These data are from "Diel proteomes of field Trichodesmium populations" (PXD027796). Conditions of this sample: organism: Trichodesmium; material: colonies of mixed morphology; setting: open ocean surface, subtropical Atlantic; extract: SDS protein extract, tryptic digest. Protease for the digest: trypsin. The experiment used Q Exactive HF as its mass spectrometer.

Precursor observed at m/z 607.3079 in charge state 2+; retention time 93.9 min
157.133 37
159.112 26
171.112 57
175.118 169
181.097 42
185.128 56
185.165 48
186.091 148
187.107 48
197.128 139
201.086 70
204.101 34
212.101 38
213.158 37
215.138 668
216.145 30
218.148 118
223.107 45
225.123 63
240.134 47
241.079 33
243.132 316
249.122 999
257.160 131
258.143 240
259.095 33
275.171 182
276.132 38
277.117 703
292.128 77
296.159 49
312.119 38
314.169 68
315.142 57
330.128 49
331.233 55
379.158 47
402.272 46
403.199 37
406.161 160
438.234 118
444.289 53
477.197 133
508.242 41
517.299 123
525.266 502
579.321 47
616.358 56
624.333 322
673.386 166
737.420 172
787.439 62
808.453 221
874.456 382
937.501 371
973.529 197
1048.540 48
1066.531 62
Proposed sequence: FEEAIVSYQK, probability 99%
Mods: none | Formula: C56H84N12O18 | Monoisotopic mass: 1212.6027 Da | Mass error: -1.2 ppm | Share of listed intensity explained: 61% | Bond coverage: 8 of 9 | Neutral mass: 1212.601 Da | Order not shown by the fragments: Q9-K10
Annotation: [(157.133, "internal AI-CO"), (159.112, "internal VS-CO"), (185.128, "internal AI"), (185.165, "internal IV-CO"), (187.107, "internal VS"), (201.086, "internal EA"), (213.158, "internal IV"), (249.122, "a2+"), (257.160, "y2-H2O+"), (258.143, "y2-NH3+"), (275.171, "y2+"), (277.117, "b2+"), (292.128, "internal YQ"), (296.159, "internal EAI-H2O"), (312.119, "internal EEA-H2O"), (314.169, "internal EAI"), (330.128, "internal EEA"), (379.158, "internal SYQ"), (406.161, "b3+"), (438.234, "y3+"), (477.197, "b4+"), (508.242, "y4-NH3+"), (525.266, "y4+"), (624.333, "y5+"), (737.420, "y6+"), (808.453, "y7+"), (937.501, "y8+"), (1048.540, "y9-H2O+"), (1066.531, "y9+")]